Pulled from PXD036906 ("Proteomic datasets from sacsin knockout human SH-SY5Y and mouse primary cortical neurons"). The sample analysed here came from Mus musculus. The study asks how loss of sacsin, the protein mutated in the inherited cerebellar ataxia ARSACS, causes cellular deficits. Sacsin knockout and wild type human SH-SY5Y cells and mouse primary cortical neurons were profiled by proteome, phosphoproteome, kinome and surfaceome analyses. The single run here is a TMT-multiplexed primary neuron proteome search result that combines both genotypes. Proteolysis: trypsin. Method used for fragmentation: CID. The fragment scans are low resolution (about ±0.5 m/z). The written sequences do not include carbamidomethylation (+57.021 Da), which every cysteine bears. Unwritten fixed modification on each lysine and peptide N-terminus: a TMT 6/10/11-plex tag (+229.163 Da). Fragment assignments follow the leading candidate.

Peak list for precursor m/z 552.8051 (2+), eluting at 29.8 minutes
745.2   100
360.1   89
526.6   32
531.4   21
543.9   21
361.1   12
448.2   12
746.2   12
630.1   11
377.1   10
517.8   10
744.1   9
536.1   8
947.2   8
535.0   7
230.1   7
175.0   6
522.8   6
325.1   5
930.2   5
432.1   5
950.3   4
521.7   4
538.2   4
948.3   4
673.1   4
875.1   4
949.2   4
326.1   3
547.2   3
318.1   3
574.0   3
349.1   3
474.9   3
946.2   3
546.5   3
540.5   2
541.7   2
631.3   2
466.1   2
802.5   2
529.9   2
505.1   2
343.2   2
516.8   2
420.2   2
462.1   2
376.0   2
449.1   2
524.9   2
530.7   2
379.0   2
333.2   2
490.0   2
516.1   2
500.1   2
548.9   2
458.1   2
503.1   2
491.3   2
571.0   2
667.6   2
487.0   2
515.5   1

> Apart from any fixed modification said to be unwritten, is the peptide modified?
No reportable modification.

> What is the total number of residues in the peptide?
Number of residues: 8.

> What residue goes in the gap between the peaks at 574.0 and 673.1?
A gap of 99.1 fits valine (V), residue mass 99.1.

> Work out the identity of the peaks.
175.0 (y1+), 360.1 (y3+), 474.9 (y4+), 574.0 (y5+), 673.1 (y6+), 744.1 (y7+), 432.1 (b2+), 531.4 (b3+), 630.1 (b4+), 745.2 (b5+), 802.5 (b6+), 543.9 (precursor-H2O++), 631.3 (b4+ M+1), 746.2 (b5+ M+1)

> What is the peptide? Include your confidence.
MAVVDGQR (almost certain, 99%)